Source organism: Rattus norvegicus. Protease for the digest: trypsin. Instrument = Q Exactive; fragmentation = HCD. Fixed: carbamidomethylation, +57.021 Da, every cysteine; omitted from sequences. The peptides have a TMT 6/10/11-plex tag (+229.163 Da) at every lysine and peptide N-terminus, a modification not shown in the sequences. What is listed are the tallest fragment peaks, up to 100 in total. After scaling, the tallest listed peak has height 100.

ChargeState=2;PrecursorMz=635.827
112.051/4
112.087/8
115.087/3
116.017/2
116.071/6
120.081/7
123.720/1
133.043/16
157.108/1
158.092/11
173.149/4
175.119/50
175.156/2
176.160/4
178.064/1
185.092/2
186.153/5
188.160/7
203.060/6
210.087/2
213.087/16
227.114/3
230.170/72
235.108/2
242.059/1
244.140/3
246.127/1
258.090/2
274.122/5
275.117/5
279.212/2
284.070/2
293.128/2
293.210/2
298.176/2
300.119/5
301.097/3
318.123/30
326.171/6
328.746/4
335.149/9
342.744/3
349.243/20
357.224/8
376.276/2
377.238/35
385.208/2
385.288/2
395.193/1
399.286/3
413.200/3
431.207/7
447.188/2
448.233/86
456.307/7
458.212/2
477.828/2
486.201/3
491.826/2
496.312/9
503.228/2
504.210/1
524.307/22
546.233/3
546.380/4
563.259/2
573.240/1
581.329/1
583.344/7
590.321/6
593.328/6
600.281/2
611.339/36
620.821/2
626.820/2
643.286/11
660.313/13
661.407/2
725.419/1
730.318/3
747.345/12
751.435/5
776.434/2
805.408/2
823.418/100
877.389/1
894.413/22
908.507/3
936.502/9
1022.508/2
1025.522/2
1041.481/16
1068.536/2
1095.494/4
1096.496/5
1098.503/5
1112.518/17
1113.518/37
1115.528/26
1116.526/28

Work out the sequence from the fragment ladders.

The 2+ precursor ion, m/z 635.827, has neutral mass 1269.639 Da.

With water plus a proton (19.018) as the starting point, the y ladder from the C-terminus reads:
y1 175.119: +156.101 = R
y2 335.149: +160.030 = C(+57.02)
y3 448.233: +113.084 = L/I
y4 563.259: +115.026 = D
y5 660.313: +97.054 = P
y6 747.345: +87.032 = S
y7 894.413: +147.068 = F
Gap from the last y ion to MH+: 376.23 = F with the terminal +229.16

b series from the N-terminal end, starting value H+ (1.007):
b1 377.238: +376.231 = F with the terminal +229.16
b2 524.307: +147.069 = F
b3 611.339: +87.032 = S
b5 823.418: +212.079 = a gap (could be D + P, in either order)
b6 936.502: +113.084 = L/I
Between the last b ion and the whole peptide (MH+ - H2O): 316.13 = a gap (could be C(+57.02) + R, in either order)

Sequence matched: FFSPDICR (theoretical mass 1269.638 Da). The ladders do not distinguish L from I.

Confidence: confident, 99%
Peak labels: 175.119 [y1]; 335.149 [y2]; 448.233 [y3]; 563.259 [y4]; 660.313 [y5]; 747.345 [y6]; 894.413 [y7]; 377.238 [b1]; 524.307 [b2]; 611.339 [b3]; 823.418 [b5]; 936.502 [b6]; 157.108 [y1-H2O]; 158.092 [y1-NH3]; 318.123 [y2-NH3]; 431.207 [y3-NH3]; 546.233 [y4-NH3]; 643.286 [y5-NH3]; 730.318 [y6-NH3]; 877.389 [y7-NH3]; 593.328 [b3-H2O]; 805.408 [b5-H2O]; 349.243 [a1]; 496.312 [a2]; 583.344 [a3]; 908.507 [a6]; 626.820 [prec-H2O++]; 185.092 [int(SP)]; 213.087 [int(PD)]; 235.108 [int(FS)]; 246.127 [int(IC-CO)]; 274.122 [int(IC)]; 300.119 [int(SPD)]; 326.171 [int(PDI)]; 413.200 [int(SPDI)]; 447.188 [int(FSPD)]; 486.201 [int(PDIC)]; 112.087 [imm. R-NH3]; 120.081 [imm. F]; 133.043 [imm. C(cam)]; 230.170 [tag ion]